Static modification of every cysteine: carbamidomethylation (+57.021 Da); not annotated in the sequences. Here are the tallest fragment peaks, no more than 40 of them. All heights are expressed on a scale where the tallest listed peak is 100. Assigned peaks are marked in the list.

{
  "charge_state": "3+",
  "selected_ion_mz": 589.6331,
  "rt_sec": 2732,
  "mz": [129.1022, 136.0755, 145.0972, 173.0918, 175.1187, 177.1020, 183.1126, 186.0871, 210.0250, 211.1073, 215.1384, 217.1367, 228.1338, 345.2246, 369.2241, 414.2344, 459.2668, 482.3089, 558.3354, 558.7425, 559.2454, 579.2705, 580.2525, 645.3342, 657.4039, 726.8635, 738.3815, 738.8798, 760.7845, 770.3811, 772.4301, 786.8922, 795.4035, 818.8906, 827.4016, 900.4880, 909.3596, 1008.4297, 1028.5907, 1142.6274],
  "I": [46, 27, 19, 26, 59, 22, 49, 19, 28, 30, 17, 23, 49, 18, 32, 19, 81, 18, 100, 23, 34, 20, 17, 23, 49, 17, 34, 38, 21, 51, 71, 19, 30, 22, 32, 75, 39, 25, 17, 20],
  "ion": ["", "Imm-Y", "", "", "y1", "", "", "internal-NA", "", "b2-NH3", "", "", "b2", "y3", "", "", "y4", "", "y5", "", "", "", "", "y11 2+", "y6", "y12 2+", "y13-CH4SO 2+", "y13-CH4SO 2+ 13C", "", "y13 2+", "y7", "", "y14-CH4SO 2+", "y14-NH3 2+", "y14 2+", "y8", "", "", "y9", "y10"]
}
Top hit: LNSYM[Oxidation]NKQDVVNAVR, probability 99%
Modified residues: oxidation on M5
Intensity explained: 63%
Protein: Collagen alpha-3(VI) chain (COL6A3, P12111)
Protein positions: 1082-1096
Neutral mass: 1765.877 Da
Order taken from the database: A13-V14

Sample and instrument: The sample originates from Homo sapiens. Fragmentation was done with HCD.